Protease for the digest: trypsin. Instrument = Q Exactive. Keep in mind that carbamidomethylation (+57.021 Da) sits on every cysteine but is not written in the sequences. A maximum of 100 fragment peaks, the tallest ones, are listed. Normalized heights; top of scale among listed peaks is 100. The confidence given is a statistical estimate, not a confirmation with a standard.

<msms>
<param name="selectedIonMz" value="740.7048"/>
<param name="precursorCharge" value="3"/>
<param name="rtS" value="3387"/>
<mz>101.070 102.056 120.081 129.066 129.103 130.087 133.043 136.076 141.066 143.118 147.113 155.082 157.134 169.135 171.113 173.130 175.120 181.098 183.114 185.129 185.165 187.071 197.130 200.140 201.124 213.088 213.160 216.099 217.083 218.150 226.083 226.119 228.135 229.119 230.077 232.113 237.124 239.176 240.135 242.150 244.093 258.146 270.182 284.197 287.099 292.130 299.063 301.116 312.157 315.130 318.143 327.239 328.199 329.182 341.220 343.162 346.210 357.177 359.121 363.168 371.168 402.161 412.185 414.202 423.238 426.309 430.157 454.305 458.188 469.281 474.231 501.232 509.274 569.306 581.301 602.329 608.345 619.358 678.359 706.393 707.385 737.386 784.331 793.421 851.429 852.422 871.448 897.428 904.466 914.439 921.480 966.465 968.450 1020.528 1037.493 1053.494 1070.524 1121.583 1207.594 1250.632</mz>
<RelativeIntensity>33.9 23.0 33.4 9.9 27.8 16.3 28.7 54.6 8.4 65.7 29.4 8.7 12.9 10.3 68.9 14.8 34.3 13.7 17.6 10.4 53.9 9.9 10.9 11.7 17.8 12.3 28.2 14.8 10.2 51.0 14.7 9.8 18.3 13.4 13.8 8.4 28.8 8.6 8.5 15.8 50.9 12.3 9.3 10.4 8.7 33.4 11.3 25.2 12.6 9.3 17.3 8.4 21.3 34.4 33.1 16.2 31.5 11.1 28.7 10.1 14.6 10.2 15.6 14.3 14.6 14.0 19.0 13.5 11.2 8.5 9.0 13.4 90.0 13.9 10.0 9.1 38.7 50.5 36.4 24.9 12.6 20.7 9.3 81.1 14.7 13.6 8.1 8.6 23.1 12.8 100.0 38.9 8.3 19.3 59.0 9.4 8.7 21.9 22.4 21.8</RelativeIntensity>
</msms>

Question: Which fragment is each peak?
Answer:
imm Q 101.07
imm E 102.06
y1-18 129.10
y1-17 130.09
imm C(cam) 133.04
imm Y 136.08
a2 143.12
y1 147.11
b2 171.11
y2-18 200.14
y2-17 201.12
y2 218.15
int ALG 242.15
int VGL 270.18
b3 284.20
int NEG 301.12
y3-18 328.20
y3-17 329.18
b4 341.22
int NEV 343.16
y3 346.21
int INE 357.18
int DNE 359.12
int YQA 363.17
int GINE 414.20
a5 426.31
int ADNE 430.16
b5 454.31
int DNEV 458.19
y4 509.27
y5 608.35
y6 737.39
y7 851.43
b9 914.44
y8 966.47
y9 1037.49
b11 1070.52
y11 1207.59

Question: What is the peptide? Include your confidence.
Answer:
1. VALGINEGCVGLADNEVYQAK: 99%

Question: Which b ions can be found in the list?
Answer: b2, b3, b4, b5, b9 and b11.

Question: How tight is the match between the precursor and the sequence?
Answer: Compared with the calculated m/z (740.7037), the error amounts to +1.5 ppm.

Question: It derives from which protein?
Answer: ABC transporter substrate-binding protein PnrA-like domain-containing protein (HMPREF9195_01189, A0AA87NRV4, Treponema medium), residues 296 to 316.

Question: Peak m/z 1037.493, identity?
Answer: m/z 1037.493 corresponds to y9, i.e. the last 9 residues (ADNEVYQAK), charge 1+.